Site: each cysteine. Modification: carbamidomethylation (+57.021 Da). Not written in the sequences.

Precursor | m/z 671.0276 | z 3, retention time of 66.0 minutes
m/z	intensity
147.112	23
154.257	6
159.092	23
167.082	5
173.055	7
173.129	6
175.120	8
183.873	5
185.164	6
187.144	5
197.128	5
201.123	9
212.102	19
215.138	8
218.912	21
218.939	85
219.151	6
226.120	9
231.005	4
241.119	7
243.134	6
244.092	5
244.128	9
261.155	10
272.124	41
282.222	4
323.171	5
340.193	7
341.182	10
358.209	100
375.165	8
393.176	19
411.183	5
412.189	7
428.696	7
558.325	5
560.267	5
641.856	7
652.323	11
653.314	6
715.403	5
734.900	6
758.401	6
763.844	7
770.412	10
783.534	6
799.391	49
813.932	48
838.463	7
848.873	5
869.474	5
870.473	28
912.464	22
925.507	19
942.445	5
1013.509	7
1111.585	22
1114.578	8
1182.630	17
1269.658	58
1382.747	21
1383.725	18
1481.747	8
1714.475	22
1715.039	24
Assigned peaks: y1 = 147.112, imm(W) = 159.092, b2 = 173.055, a3 = 244.128, y2 = 261.155, b3 = 272.124, y3-NH3 = 341.182, y3 = 358.209, y5 = 560.267, y12++ = 641.856, y13++ = 734.900, y14++ = 770.412, y15++ = 813.932, y8 = 869.474, y16++ = 870.473
Assignment: GDVLSAWSGIRPLVSDPNK [secure, 99%]
Mods: none | Elemental formula: C89H143N25O28 | Calculated monoisotopic mass: 2010.0534 Da | Intensity explained: 34% | From protein: Glycerol-3-phosphate dehydrogenase (Gpo1, Q7K569) | Neutral mass: 2010.061 Da

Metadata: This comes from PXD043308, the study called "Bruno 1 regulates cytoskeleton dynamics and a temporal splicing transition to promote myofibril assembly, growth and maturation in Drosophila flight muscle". Source organism: Drosophila melanogaster. Conditions of this sample: material: flight muscle. Proteins were cut into peptides with trypsin. Peptides were fragmented with HCD and the spectra were recorded on Q Exactive HF.